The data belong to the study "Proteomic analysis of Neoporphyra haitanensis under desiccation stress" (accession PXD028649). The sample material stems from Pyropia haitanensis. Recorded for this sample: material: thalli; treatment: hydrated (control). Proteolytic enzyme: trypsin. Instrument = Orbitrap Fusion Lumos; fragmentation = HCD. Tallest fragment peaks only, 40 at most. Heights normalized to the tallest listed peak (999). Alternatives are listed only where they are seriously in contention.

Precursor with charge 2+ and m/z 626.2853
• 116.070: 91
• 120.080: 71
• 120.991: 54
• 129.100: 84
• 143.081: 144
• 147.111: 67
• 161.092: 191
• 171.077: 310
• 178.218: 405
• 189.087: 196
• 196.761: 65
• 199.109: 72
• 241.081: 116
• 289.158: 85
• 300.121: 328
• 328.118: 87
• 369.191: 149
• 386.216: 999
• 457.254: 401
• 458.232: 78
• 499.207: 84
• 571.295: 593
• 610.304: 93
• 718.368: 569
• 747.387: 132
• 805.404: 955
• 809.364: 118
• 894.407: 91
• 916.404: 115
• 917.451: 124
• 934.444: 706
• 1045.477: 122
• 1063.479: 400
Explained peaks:
y3: 289.158
y4: 386.216
y5: 457.254
y6: 571.295
y7: 718.368
y8: 805.404
y9: 934.444
y10: 1063.479
b2: 189.087
y4-NH3: 369.191
y10-H2O: 1045.477
b2-H2O: 171.077
b3-H2O: 300.121
a2: 161.092
imm. F: 120.080
Top hit: STEESFNAPGGR - secure, 99%
Mods: none | Calculated monoisotopic mass: 1250.5527 Da | Error: +2.6 ppm | Intensity explained: 75% | Cleavages seen: 8 of 11 | Measured neutral mass: 1250.556 Da | Peptide ends: one end was not made by the enzyme